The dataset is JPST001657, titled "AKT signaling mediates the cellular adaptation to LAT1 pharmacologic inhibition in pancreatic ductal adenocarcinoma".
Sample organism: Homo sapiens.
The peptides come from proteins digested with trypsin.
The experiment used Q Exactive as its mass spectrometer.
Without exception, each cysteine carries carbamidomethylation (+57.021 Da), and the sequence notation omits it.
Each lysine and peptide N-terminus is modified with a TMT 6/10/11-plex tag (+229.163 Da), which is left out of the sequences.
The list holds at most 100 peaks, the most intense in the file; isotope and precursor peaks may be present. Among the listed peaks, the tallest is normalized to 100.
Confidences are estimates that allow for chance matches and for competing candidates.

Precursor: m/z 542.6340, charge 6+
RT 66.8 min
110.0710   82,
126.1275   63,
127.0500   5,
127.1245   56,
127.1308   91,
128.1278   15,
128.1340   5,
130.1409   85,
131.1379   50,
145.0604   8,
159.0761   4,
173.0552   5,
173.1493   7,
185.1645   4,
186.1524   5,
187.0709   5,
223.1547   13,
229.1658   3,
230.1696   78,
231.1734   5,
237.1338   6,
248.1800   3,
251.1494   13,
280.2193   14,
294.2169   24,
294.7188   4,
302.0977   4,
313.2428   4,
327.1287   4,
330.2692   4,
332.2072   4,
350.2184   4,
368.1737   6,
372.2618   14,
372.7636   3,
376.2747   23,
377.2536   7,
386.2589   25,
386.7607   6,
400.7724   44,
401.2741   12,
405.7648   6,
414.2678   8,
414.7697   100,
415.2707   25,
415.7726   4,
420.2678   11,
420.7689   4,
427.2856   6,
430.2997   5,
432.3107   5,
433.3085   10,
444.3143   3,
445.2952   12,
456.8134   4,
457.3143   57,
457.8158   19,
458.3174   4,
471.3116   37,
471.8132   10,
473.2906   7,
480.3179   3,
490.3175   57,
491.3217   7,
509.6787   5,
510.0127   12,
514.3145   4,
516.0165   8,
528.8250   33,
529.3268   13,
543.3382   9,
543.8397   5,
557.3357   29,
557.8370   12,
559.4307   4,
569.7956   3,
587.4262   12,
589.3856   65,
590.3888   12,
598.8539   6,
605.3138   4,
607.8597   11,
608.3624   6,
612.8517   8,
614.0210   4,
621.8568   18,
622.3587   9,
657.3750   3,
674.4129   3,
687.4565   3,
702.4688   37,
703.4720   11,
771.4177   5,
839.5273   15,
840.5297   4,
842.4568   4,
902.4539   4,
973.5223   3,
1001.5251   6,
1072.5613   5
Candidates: {"KPSGLN[Deamidated]GEAS[Phospho]KSQEMVHLVNK": "90%"}
Mods: deamidation on N6 and phosphorylation on S10 | Elemental formula: C127[13C]16H241N32[15N]4O44PS | Share of listed intensity explained: 78% | Cleavages seen: 13 of 20 | Protein match: CD44 antigen (CD44, P16070) | Location: 695-715 | Measured neutral mass: 3249.760 Da | Order not shown by the fragments: P2-S3, S10-V16
Fragment matches:
110.0710: Imm-H
126.1275: reporter ion
127.0500: int(SG-H2O)
127.1245: reporter ion
127.1308: reporter ion
128.1278: reporter ion
128.1340: reporter ion
130.1409: reporter ion
131.1379: reporter ion
145.0604: int(SG)
159.0761: int(GE-CO)
173.0552: int(N[Deamidated]G)
187.0709: int(GE)
223.1547: int(HL-CO)
230.1696: cleaved tag
231.1734: cleaved tag iso1
237.1338: int(VH)
251.1494: int(HL)
294.2169: b1²⁺
294.7188: b1²⁺ iso1
302.0977: int(N[Deamidated]GE)
350.2184: int(VHL)
368.1737: int(MVH)
376.2747: y1
377.2536: b3-H2O²⁺
386.2589: b3²⁺
386.7607: b3²⁺ iso1
405.7648: b4-H2O²⁺
414.7697: b4²⁺
415.2707: b4²⁺ iso1
415.7726: b4²⁺ iso2
420.2678: y5²⁺
420.7689: y5²⁺ iso1
427.2856: int(KS-H2O)
445.2952: int(KS)
471.3116: b5²⁺
471.8132: b5²⁺ iso1
473.2906: y2-NH3
490.3175: y2
491.3217: y2 iso1
528.8250: b6²⁺
529.3268: b6²⁺ iso1
557.3357: b7²⁺
557.8370: b7²⁺ iso1
559.4307: a1
587.4262: b1
589.3856: y3
590.3888: y3 iso1
612.8517: b8-H2O²⁺
621.8568: b8²⁺
622.3587: b8²⁺ iso1
657.3750: b9²⁺
702.4688: y4
703.4720: y4 iso1
839.5273: y5
840.5297: y5 iso1